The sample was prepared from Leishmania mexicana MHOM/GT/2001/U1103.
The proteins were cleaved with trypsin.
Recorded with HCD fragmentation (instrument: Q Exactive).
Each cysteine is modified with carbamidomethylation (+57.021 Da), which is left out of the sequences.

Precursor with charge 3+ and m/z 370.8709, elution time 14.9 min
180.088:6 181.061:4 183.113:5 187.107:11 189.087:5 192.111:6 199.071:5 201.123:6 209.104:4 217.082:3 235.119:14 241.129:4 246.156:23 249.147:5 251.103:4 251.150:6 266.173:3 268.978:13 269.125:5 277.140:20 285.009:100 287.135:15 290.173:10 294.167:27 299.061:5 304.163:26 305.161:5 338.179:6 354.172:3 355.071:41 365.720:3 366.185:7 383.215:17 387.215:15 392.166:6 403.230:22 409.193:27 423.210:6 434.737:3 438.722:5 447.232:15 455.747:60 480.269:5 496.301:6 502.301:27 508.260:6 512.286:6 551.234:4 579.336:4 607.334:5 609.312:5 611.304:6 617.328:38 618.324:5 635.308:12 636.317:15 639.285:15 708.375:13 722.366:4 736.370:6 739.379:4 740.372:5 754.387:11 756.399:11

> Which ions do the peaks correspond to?
183.113 → b2-18
201.123 → b2
287.135 → y2-17
304.163 → y2
305.161 → b5^2
338.179 → b3
387.215 → y6^2
403.230 → y3
409.193 → internal HRD
447.232 → y7-17^2
455.747 → y7^2
502.301 → y4
508.260 → internal HRDV
512.286 → y8^2
609.312 → b5
617.328 → y5
708.375 → b6
756.399 → y6-17

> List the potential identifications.
SLHRDVVER
ID confidence: 0.99
Probably mixed in: RHESEVQDLHAR/4 at m/z 369.94, with y2 246.156, b2 294.167, y3 383.215, b3 423.210, y4 496.301, b5 639.285